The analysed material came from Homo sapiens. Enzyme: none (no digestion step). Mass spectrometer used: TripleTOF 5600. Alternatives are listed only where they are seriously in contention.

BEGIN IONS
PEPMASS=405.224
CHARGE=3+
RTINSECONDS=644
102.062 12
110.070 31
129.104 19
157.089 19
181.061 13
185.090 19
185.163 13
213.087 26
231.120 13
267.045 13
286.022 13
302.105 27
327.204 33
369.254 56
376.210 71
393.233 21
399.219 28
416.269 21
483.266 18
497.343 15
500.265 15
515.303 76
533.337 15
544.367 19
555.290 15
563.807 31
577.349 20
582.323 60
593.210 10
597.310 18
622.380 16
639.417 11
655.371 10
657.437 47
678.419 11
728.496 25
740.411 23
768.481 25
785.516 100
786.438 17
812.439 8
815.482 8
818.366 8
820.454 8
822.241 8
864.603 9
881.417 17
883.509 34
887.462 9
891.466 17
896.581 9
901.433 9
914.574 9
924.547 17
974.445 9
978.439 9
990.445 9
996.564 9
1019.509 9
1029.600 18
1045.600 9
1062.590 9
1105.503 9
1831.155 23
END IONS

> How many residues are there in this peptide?
Residue count: 12.

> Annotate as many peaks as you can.
- 129.104: y1-H2O
- 185.090: b2
- 302.105: int. DEG
- 399.219: parent-H2O+++
- 515.303: y10++
- 544.367: y5
- 555.290: y11-NH3++
- 563.807: y11++
- 657.437: y6
- 728.496: y7
- 768.481: y8-NH3
- 785.516: y8
- 896.581: y9-H2O
- 914.574: y9
- 996.564: b10
- 1029.600: y10

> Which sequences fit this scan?
SPDEGALVRAAK
Assignment confidence: 0.99
Other candidates: none

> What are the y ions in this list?
y5, y6, y7, y8, y9, y10 and y11.